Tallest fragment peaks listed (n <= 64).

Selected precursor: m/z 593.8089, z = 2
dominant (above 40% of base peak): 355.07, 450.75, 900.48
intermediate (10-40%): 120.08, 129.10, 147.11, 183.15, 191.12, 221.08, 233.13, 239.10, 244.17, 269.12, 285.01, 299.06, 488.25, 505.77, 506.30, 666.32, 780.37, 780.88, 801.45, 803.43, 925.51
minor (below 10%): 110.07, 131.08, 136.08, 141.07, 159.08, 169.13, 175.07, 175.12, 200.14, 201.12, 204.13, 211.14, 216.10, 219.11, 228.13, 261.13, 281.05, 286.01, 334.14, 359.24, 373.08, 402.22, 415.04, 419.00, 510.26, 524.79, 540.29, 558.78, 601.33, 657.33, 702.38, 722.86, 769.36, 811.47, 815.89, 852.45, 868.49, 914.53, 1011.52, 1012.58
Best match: ASQPPLSDFPK, 99%
Precursor mass error: +0.2 ppm
Share of listed intensity explained: 37%
Backbone bonds with an ion: 5 of 10
Organism: Homo sapiens
Order not fixed by the main ion series: A1-S2, P5-F9
Fragment annotation: 900.48 = y8+, 450.75 = y8++, 120.08 = immonium F, 803.43 = y7+, 269.12 = b3-H2O+, 244.17 = y2+, 488.25 = y4-H2O+, 505.77 = y9-H2O++, 147.11 = y1+, 129.10 = y1-H2O+, 402.22 = y7++, 1011.52 = y9-NH3+, 141.07 = b2-H2O+, 657.33 = internal-PPLSDF, 159.08 = b2+, 510.26 = internal-PPLSD, 131.08 = a2+
Likely also present: M[Oxidation]IGGPILPSER [z=2] - 175.12 = y1+, 261.13 = b2+, 601.33 = y5+, 811.47 = y7+, 868.49 = y8+, 925.51 = y9+

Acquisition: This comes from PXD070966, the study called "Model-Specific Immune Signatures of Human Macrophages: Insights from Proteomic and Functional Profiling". Sampled organism(s): Homo sapiens. Conditions of this sample: material: PBMC-derived macrophages; treatment: untreated; time: 48 h; medium: RPMI-1640 with 5% human serum and M-CSF. Digestion: trypsin. Fragmentation: HCD; instrument: Orbitrap Exploris 480.